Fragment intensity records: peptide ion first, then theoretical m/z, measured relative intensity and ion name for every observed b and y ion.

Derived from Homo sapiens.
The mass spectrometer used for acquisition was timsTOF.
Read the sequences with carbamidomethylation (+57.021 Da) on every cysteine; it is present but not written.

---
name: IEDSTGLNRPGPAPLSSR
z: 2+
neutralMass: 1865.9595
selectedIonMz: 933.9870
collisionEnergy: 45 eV
ms2:
- [630.357, 100, "y6"]
- [445.193, 90, "b4"]
- [881.484, 88, "y9"]
- [559.320, 82, "y5"]
- [727.410, 46, "y7"]

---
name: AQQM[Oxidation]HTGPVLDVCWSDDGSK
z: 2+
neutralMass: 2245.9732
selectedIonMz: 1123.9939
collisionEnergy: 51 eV
ms2:
- [770.325, 100, "b7"]
- [328.162, 62, "b3"]
- [406.193, 52, "y4"]
- [608.252, 44, "y6"]
- [954.362, 29, "y8"]
- [713.304, 20, "b6"]

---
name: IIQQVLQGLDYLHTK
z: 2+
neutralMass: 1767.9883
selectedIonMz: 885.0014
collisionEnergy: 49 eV
ms2:
- [776.394, 100, "y6"]
- [248.160, 93, "y2"]
- [498.303, 79, "y4"]
- [1074.558, 78, "y9"]
- [946.499, 73, "y8"]
- [695.445, 72, "b6"]
- [385.219, 71, "y3"]
- [661.367, 71, "y5"]
- [483.293, 54, "b4"]
- [227.175, 46, "b2"]
- [355.234, 46, "b3"]
- [889.478, 42, "y7"]
- [1187.642, 41, "y10"]
- [582.361, 39, "b5"]
- [1542.828, 38, "y13"]
- [1414.769, 36, "y12"]

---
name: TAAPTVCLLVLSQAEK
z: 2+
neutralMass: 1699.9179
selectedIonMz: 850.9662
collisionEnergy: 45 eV
ms2:
- [347.193, 100, "y3"]
- [675.367, 54, "y6"]
- [774.436, 54, "y7"]
- [475.251, 52, "y4"]
- [442.230, 52, "b5"]
- [562.283, 40, "y5"]
- [244.129, 39, "b3"]
- [276.155, 38, "y2"]
- [887.520, 37, "y8"]
- [1160.634, 34, "y10"]
- [1026.565, 32, "b10"]
- [1259.703, 30, "y11"]
- [1457.803, 19, "y13"]
- [541.298, 14, "b6"]
- [1000.604, 6, "y9"]

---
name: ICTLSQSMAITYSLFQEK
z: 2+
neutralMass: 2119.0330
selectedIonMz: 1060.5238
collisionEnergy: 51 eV
ms2:
- [375.170, 100, "b3"]
- [992.454, 94, "b9"]
- [1015.509, 76, "y8"]
- [1128.594, 74, "y9"]
- [914.462, 66, "y7"]
- [551.282, 60, "y4"]
- [664.366, 52, "y5"]
- [790.376, 52, "b7"]
- [1545.762, 33, "y13"]
- [751.398, 28, "y6"]
- [1199.631, 26, "y10"]

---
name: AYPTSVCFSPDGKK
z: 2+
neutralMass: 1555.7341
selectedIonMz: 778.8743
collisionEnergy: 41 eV
ms2:
- [544.309, 100, "y5"]
- [332.229, 95, "y3"]
- [778.409, 84, "y7"]
- [1225.588, 81, "y11"]
- [938.440, 78, "y8"]
- [779.339, 70, "b7"]
- [631.341, 57, "y6"]
- [1037.508, 52, "y9"]
- [1124.541, 38, "y10"]

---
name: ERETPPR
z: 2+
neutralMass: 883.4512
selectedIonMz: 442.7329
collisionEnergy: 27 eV
ms2:
- [369.224, 100, "y3"]
- [272.172, 79, "y2"]
- [599.315, 59, "y5"]
- [613.294, 59, "b5"]
- [286.151, 44, "b2"]
- [470.272, 39, "y4"]
- [415.194, 34, "b3"]
- [710.347, 30, "b6"]
- [516.241, 24, "b4"]

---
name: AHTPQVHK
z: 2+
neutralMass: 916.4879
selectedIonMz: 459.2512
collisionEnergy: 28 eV
ms2:
- [608.352, 100, "y5"]
- [709.399, 61, "y6"]
- [383.240, 54, "y3"]
- [407.204, 52, "b4"]
- [284.172, 52, "y2"]
- [634.331, 39, "b6"]
- [310.151, 27, "b3"]
- [535.262, 27, "b5"]
- [511.299, 26, "y4"]

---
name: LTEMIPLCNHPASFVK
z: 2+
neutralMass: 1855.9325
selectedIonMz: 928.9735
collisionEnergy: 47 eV
ms2:
- [1269.641, 100, "y11"]
- [785.430, 82, "y7"]
- [648.372, 74, "y6"]
- [551.319, 73, "y5"]
- [1172.588, 37, "y10"]

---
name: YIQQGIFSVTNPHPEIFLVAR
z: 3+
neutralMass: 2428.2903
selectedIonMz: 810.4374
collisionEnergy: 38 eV
ms2:
- [790.433, 100, "y14²⁺"]
- [533.272, 93, "b4"]
- [589.838, 89, "y10²⁺"]
- [920.509, 87, "y16²⁺"]
- [246.156, 75, "y2"]
- [949.020, 67, "y17²⁺"]
- [405.213, 66, "b3"]
- [697.383, 65, "y12²⁺"]
- [277.155, 61, "b2"]
- [944.556, 57, "y8"]
- [743.378, 56, "b13²⁺"]
- [1013.049, 48, "y18²⁺"]
- [1077.079, 48, "y19²⁺"]
- [746.917, 46, "y13²⁺"]
- [863.967, 46, "y15²⁺"]
- [605.377, 43, "y5"]
- [1178.668, 39, "y10"]
- [847.504, 38, "y7"]
- [646.859, 37, "y11²⁺"]
- [937.478, 37, "b8"]
- [850.446, 30, "b7"]
- [541.311, 28, "y9²⁺"]
- [703.377, 28, "b6"]
- [590.293, 14, "b5"]
- [718.461, 9, "y6"]
- [1081.615, 7, "y9"]

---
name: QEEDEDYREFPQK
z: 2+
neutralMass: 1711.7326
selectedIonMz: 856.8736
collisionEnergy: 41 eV
ms2:
- [804.436, 100, "y6"]
- [1065.412, 52, "b8"]
- [372.224, 47, "y3"]
- [519.293, 44, "y4"]
- [1326.596, 38, "y10"]
- [1455.639, 33, "y11"]
- [1341.523, 26, "b10"]

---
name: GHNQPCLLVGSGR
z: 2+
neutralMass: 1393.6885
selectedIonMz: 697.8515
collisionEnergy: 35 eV
ms2:
- [309.131, 100, "b3"]
- [437.189, 67, "b4"]
- [694.273, 66, "b6"]
- [958.514, 62, "y9"]
- [588.346, 56, "y6"]
- [807.357, 40, "b7"]
- [1019.509, 40, "b9"]
- [1086.572, 40, "y10"]
- [475.262, 33, "y5"]
- [376.194, 31, "y4"]
- [861.461, 22, "y8"]
- [920.441, 21, "b8"]
- [1163.563, 13, "b11"]
- [1200.615, 12, "y11"]
- [701.430, 7, "y7"]

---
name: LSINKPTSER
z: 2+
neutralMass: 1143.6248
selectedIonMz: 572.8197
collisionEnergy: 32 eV
ms2:
- [589.294, 100, "y5"]
- [717.389, 60, "y6"]
- [304.162, 52, "y2"]
- [492.241, 41, "y4"]
- [831.432, 39, "y7"]
- [970.520, 36, "b9"]
- [944.516, 29, "y8"]
- [428.250, 15, "b4"]
- [1031.548, 14, "y9"]

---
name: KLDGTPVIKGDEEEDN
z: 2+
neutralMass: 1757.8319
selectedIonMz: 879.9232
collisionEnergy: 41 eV
ms2:
- [1244.564, 100, "y11"]
- [935.359, 98, "y8"]
- [711.404, 85, "b7"]
- [357.213, 66, "b3"]
- [824.488, 65, "b8"]
- [515.282, 48, "b5"]
- [807.264, 46, "y7"]
- [1048.443, 26, "y9"]
- [1147.511, 25, "y10"]